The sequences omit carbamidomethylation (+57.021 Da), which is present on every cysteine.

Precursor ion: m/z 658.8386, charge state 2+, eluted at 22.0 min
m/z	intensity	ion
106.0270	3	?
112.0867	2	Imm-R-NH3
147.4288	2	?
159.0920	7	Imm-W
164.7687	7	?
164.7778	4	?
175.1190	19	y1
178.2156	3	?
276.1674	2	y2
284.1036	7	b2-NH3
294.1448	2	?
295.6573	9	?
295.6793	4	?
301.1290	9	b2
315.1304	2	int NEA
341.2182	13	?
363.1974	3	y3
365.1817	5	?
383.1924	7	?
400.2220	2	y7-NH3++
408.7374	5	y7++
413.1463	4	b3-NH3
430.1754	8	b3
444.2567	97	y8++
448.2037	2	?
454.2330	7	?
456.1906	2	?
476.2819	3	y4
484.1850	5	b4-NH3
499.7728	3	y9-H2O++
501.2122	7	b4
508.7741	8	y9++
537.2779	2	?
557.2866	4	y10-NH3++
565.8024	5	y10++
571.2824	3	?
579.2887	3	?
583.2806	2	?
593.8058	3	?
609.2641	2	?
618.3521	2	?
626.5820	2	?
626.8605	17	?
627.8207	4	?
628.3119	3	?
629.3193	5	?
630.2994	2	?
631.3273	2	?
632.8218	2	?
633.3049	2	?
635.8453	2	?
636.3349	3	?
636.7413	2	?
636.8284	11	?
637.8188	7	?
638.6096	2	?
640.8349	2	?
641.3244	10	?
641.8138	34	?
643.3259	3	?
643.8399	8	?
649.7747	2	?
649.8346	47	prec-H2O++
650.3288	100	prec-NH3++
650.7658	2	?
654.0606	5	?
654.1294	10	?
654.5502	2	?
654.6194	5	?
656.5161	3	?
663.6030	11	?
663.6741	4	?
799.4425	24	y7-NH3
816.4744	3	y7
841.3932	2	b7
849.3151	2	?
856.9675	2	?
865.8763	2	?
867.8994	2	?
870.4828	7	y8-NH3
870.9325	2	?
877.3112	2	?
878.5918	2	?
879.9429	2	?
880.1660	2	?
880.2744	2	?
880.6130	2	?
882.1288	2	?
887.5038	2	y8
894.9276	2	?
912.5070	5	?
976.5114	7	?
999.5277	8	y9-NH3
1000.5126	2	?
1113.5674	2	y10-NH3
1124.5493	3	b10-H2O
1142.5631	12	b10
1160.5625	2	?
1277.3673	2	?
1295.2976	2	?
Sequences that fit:
#1 WNEAPSRLSTR (confidence 99%)
PTMs: none
Error: -0.5 ppm
Explained intensity: 58%
Bonds covered: 8 of 10
Observed mass: 1315.663 Da
Order not shown by the fragments: P5-R7

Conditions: Sample details: run type: standard. Spectra were acquired by HCD fragmentation. These are synthetic peptides, not a digest.